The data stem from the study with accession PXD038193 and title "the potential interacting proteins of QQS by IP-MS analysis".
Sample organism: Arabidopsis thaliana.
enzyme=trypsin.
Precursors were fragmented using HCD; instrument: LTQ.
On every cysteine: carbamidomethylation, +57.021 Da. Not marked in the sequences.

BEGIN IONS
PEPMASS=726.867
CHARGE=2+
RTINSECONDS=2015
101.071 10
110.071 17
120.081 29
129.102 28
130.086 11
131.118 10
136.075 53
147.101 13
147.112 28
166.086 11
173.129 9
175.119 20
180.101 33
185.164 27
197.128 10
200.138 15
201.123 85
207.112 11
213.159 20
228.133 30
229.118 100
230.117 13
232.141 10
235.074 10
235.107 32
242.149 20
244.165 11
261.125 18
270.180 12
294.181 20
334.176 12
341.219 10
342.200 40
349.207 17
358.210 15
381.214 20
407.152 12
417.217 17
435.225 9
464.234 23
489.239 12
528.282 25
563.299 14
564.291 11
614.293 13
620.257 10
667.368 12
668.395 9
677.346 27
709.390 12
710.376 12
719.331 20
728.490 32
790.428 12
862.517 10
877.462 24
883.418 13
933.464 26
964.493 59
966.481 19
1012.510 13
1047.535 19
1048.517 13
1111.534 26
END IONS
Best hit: DLLM[Oxidation]SSINVDTTK
Conf.: 99%
Chemical formula: C60H105N15O24S
Cleavages seen: 10 of 12
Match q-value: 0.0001
Residues the ladder does not order: D1-L2
Peak identities:
  229.118 b_2
  201.123 a_2
  964.493 y_9
  342.200 b_3
  129.102 y_1-H2O
  147.112 y_1
  677.346 y_6
  1111.534 y_10
  877.462 y_8
  464.234 y_4
  1047.535 y_10-CH4SO
  349.207 y_3
  563.299 y_5
  790.428 y_7
  489.239 b_4
  130.086 y_1-NH3